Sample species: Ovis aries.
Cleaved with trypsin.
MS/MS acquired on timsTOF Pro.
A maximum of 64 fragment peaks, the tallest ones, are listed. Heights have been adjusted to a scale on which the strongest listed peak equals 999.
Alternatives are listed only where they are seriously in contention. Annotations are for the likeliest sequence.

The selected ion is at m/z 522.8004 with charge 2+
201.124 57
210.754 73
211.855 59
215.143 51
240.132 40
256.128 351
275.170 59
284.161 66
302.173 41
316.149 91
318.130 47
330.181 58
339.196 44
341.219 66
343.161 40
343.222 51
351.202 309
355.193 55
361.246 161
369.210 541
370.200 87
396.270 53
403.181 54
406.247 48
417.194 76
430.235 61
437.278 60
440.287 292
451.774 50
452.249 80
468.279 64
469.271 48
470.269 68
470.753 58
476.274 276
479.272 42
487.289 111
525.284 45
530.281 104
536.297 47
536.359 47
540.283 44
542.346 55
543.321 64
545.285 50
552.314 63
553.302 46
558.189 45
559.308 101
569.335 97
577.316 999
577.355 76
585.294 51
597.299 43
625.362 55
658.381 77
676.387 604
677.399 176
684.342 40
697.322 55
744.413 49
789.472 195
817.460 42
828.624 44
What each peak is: 361.25 [y(3)], 476.27 [y(4)], 817.46 [y(7)], 341.22 [b(3)], 470.27 [b(4)], 569.34 [b(5)], 452.25 [b(4)-H2O]
Suggested sequence: NLLQ[+0.9840]VDLTK
ID confidence: low
Alternative assignments: none